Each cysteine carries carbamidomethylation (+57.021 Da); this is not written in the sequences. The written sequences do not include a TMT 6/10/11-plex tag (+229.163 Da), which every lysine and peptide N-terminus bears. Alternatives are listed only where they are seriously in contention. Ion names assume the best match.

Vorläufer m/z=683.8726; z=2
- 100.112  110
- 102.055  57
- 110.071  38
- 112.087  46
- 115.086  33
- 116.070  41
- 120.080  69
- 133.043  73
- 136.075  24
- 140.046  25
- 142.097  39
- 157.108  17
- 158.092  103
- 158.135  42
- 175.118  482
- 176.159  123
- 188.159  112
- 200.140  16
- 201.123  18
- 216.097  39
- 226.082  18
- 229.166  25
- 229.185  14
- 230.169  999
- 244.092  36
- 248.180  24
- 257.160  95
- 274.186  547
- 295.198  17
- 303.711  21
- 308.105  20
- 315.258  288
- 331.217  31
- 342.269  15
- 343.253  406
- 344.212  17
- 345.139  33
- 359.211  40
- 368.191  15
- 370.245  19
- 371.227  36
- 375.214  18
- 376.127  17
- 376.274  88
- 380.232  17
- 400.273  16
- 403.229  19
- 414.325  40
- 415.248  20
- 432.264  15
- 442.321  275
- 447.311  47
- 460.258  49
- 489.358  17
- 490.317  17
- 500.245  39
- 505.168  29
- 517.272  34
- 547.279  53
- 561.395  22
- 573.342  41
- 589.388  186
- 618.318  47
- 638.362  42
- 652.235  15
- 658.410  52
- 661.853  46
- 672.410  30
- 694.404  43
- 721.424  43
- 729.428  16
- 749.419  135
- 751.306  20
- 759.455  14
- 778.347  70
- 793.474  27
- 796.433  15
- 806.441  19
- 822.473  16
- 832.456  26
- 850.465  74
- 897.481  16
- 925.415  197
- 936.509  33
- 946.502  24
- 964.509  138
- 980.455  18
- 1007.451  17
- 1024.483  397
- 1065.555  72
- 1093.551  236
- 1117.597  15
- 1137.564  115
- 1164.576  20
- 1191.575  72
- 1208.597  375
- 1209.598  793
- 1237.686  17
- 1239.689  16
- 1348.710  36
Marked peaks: y1 +R at 175.12, y2 +V at 274.19, y3 +E at 403.23, y4 +N at 517.27, y5 +T at 618.32, y6 +C at 778.35, y7 +F at 925.42, y8 +V at 1024.48, b1 +I at 343.25, b2 +V at 442.32, b3 +F at 589.39, b4 +C at 749.42, b5 +T at 850.47, b6 +N at 964.51, b7 +E at 1093.55, y1-H2O at 157.11, y1-NH3 at 158.09, y2-NH3 at 257.16, y4-NH3 at 500.25, y8-NH3 at 1007.45, b5-H2O at 832.46, b6-H2O at 946.50, a1 at 315.26, a2 at 414.33, a3 at 561.40, a4 at 721.42, a5 at 822.47, a6 at 936.51, a7 at 1065.56, internal-TN at 216.10, internal-NE-H2O at 226.08, internal-NE at 244.09, internal-FC at 308.11, internal-TNE at 345.14, internal-CTN at 376.13, internal-CTNE at 505.17, E immonium at 102.06, R-NH3 immonium at 112.09, F immonium at 120.08, C(cam) immonium at 133.04, cleaved tag at 230.17
Ranking:
1. IVFCTNEVR (prob. 0.99)
Molecular formula: C57[13C]4H100N15[15N]O17S
Matched intensity: 64%
Residues whose order the peaks leave open: none

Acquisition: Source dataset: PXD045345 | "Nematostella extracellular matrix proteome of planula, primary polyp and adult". Taxonomy: Nematostella vectensis. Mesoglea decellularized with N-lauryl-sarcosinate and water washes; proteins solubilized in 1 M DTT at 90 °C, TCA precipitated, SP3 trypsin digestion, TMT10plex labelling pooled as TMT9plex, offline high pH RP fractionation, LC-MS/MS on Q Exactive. Experimental condition: material: decellularized mesoglea (extracellular matrix). enzyme=trypsin. Recorded on Q Exactive.